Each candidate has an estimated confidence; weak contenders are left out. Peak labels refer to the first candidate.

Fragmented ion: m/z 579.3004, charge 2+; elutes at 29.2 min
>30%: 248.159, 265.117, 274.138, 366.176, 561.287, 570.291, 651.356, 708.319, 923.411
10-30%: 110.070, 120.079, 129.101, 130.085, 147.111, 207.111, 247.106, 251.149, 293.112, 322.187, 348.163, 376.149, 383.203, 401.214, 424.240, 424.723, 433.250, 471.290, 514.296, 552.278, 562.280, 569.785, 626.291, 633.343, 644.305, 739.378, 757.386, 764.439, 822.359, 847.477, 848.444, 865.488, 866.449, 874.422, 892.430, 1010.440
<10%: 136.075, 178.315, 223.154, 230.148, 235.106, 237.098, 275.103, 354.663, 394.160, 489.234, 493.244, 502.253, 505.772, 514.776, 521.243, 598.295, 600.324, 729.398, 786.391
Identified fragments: y1 = 147.111, y2 = 248.159, y3 = 401.214, y4 = 514.296, y5 = 651.356, y6 = 764.439, y7 = 865.488, y7^2 = 433.250, y8^2 = 514.776, b2 = 293.112, b3 = 394.160, b5 = 644.305, b6 = 757.386, y1-18 = 129.101, y1-17 = 130.085, y2-18 = 230.148, y3-18 = 383.203, y5-18 = 633.343, y7-18 = 847.477, y7-18^2 = 424.240, y8-18^2 = 505.772, b2-18 = 275.103, b3-18 = 376.149, b4-18 = 489.234, b5-18 = 626.291, b6-18 = 739.378, b7-18 = 892.430, a2 = 265.117, precursor-18^2 = 570.291, internal IH-28 = 223.154, internal IH = 251.149, immonium H = 110.070, immonium Y = 136.075
Candidates:
  EYTIHLH(ox)TK [0.90]
Mods: oxidation on H7
Matched intensity: 51%
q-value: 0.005
Order not shown by the fragments: none

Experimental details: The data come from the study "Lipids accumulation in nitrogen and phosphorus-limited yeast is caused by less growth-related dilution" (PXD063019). Species in the dataset: Yarrowia lipolytica and Rhodotorula toruloides. The sample: strain: IFO0880; material: cells; method: label-free data-dependent acquisition, Orbitrap Fusion Lumos. Proteolysis was carried out with trypsin. These are HCD spectra.